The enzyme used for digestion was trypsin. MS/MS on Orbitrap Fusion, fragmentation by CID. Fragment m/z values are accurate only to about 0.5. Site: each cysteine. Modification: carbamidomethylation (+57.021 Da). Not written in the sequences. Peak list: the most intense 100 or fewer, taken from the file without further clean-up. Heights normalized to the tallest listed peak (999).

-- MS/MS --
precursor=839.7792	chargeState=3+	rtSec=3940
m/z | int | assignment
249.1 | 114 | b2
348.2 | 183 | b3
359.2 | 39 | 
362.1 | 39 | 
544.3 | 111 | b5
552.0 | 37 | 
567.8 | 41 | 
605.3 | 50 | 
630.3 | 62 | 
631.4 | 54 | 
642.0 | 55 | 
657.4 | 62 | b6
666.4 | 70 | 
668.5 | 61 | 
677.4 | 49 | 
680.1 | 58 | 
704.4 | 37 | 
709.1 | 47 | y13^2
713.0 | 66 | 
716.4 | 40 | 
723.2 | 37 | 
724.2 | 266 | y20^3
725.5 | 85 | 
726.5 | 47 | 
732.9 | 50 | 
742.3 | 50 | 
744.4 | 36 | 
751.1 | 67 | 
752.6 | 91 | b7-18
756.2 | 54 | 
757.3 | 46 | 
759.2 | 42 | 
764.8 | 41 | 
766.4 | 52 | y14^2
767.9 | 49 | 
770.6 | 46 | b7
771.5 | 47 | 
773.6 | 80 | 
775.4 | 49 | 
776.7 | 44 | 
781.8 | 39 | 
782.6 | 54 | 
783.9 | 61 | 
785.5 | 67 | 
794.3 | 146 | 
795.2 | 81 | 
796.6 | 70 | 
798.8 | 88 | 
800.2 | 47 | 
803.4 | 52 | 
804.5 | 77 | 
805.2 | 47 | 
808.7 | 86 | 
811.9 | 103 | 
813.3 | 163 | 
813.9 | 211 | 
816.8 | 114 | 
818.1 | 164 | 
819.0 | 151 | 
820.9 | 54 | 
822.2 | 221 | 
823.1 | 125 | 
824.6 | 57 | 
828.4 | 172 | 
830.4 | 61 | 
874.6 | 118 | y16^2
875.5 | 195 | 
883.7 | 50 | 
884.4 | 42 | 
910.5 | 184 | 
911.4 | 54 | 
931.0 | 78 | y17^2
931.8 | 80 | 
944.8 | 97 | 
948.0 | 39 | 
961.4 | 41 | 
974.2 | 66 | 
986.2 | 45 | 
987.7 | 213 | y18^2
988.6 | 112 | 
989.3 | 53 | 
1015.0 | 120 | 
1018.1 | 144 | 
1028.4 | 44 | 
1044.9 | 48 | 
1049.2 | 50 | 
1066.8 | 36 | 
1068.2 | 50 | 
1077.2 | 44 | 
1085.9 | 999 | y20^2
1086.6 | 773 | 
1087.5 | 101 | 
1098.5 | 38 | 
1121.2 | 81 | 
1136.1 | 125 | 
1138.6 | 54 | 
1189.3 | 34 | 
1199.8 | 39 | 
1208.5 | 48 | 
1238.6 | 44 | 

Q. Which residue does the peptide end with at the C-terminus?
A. Arginine, R.

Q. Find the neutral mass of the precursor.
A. The m/z less the proton mass (1.00728), all multiplied by 3, is 2516.316 Da.

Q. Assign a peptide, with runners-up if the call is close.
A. (-17.03)-QHVPVLISEDMVGHKLGEFAATR - near certain, 98%